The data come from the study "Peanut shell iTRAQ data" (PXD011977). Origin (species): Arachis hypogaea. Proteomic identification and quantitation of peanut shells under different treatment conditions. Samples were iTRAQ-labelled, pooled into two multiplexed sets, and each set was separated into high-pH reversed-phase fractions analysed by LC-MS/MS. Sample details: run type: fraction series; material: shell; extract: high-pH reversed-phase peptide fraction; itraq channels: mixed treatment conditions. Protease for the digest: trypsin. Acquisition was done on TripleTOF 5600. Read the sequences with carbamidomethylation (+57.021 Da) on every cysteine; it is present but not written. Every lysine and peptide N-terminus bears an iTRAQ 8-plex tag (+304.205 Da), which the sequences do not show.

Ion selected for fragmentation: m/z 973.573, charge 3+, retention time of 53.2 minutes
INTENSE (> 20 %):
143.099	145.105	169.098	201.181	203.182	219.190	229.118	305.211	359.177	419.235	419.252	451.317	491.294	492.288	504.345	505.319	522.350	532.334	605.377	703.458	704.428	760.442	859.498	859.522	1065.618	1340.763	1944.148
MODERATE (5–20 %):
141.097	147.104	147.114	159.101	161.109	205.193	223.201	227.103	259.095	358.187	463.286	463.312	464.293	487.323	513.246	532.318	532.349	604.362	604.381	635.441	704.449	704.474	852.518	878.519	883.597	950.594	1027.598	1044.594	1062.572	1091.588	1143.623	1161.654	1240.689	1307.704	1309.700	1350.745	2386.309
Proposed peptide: NLPFNATVEQLEEVFKK
Est. probability: 90%
Competing matches: none
Modifications: only the fixed ones; Formula: C113[13C]21H216N31[15N]3O37; Calculated monoisotopic mass: 2917.6681 Da; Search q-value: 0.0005; Source protein: Ras GTPase-activating protein-binding protein (Ahy_B01g056636, A0A445AZ83); Protein's organism: Arachis hypogaea; Measured neutral mass: 2917.697 Da; Residues the ladder does not order: P3-T7, E9-F15
Fragment matches: 305.211 -> cleaved tag, 419.252 -> b1+, 451.317 -> y1+, 504.345 -> a2+, 532.334 -> b2+, 883.597 -> y2+, 1044.594 -> b7-H2O+, 1062.572 -> b7+, 1143.623 -> b8-H2O+, 1161.654 -> b8+